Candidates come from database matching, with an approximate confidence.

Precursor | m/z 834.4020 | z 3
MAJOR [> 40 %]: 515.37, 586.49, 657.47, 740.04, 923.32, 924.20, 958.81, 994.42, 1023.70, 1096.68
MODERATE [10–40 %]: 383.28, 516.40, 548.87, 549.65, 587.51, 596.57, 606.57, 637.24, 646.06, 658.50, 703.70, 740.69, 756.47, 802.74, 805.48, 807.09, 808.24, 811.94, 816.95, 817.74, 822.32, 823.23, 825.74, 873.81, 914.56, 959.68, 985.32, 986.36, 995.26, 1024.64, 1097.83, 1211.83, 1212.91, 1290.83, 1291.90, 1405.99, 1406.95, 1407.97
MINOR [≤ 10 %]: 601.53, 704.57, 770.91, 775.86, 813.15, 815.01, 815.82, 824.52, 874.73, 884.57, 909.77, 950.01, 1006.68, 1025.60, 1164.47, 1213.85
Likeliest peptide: LQEVHEESAPAVDPDQVAAPNER [99%]
Calculated monoisotopic mass: 2500.1830 Da
Explained intensity: 62%
Protein: ATP-binding cassette transporter (PGP4E-1, D8S3C1)
Residues: 602-624
Protein's organism: Selaginella moellendorffii
Precursor neutral mass: 2500.184 Da
Order taken from the database: L1-S8, P10-A11, P14-D15, P20-E22
Fragment assignments:
515.37 y4
516.40 y4+i
548.87 y10(2+)
586.49 y5
587.51 y5+i
596.57 b11(2+)
606.57 y11(2+)
646.06 b12(2+)
657.47 y6
658.50 y6+i
703.70 b13(2+)
740.04 y14(2+)
756.47 y7
775.86 y15(2+)
873.81 b16(2+)
884.57 y8
923.32 b17(2+)
958.81 b18(2+)
985.32 b19-H2O(2+)
994.42 b19(2+)
1023.70 b9
1024.64 b9+i
1096.68 y10
1097.83 y10+i
1164.47 b22(2+)
1211.83 y11
1212.91 y11+i
1290.83 b12

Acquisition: Taxon: Selaginella moellendorffii. Proteins were subjected to digestion with trypsin. Instrument for these spectra: Orbitrap Fusion Lumos. Fragment masses are of low resolution, good to about 0.5 m/z.